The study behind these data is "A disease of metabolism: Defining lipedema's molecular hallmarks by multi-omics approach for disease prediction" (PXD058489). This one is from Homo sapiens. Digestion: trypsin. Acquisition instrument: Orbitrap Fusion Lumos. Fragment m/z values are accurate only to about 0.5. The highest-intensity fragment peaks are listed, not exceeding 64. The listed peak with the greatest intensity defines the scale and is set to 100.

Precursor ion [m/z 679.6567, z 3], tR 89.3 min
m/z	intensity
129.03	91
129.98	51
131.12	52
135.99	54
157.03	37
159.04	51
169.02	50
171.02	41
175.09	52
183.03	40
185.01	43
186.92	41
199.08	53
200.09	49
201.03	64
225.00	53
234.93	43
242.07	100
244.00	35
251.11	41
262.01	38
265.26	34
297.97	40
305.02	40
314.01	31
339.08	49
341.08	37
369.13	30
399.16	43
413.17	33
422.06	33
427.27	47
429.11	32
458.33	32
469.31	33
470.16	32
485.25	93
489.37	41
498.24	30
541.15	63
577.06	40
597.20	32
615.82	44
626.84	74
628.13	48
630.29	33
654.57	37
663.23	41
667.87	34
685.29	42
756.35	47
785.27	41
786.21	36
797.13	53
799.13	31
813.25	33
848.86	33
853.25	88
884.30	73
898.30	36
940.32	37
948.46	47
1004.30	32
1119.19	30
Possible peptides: {"IQVSMM(ox)FDGQSAVEVHSR": 0.65, "IQVSM(ox)MFDGQSAVEVHSR": 0.35}
Same sequence; the site is what is uncertain.
Source protein: Laminin subunit alpha-4 (LAMA4, Q16363)
Organism: Homo sapiens
Neutral mass: 2035.948 Da
Fragment annotation (top candidate):
m/z 175.09: y1
m/z 242.07: b2
m/z 262.01: y2
m/z 341.08: b3
m/z 399.16: y3
m/z 498.24: y4
m/z 577.06: b10++
m/z 797.13: y7
m/z 848.86: y15++
m/z 853.25: b7
m/z 884.30: y8
m/z 898.30: y16++